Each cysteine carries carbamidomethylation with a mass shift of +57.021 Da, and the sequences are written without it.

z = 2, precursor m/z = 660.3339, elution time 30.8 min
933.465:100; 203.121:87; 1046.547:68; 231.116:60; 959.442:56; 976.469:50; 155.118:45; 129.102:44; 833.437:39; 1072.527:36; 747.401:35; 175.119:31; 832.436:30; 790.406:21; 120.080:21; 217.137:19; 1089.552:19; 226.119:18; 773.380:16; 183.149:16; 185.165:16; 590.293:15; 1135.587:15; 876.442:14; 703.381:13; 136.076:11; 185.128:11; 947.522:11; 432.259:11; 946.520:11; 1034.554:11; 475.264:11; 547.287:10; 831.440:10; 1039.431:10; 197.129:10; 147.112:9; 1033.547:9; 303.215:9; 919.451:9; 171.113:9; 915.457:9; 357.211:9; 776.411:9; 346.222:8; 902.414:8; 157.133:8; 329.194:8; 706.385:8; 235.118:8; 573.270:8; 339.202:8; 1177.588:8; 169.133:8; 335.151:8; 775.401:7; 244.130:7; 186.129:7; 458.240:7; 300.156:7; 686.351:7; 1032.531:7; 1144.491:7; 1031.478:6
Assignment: VMIGESIDEK[+43.0058]R
Probability correct: 90%
Alternatives: none found
PTMs: carbamylation on K10 | Monoisotopic mass: 1318.6551 Da | Protein match: Carbamoyl-phosphate synthase [ammonia], mitochondrial (Cps1, Q8C196) | Protein positions: 1282-1292 | Measured neutral mass: 1318.653 Da | Order not shown by the fragments: V1-M2
Ion assignments: 175.119 y1, 346.222 y2, 475.264 y3, 590.293 y4, 703.381 y5, 790.406 y6, 919.451 y7, 976.469 y8, 1089.552 y9, 231.116 b2, 573.270 b10²⁺, 329.194 y2-NH3, 458.240 y3-NH3, 686.351 y5-NH3, 773.380 y6-NH3, 902.414 y7-NH3, 959.442 y8-NH3, 1072.527 y9-NH3, 203.121 a2, 300.156 int(IGE)

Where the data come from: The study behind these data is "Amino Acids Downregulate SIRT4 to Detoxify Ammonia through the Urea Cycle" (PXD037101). The sample is from Mus musculus. Sample conditions: material: liver; extract: carbamyl-lysine peptide immunoenrichment. The enzyme used for digestion was trypsin. Acquisition details: instrument Orbitrap Fusion Lumos, fragmentation HCD.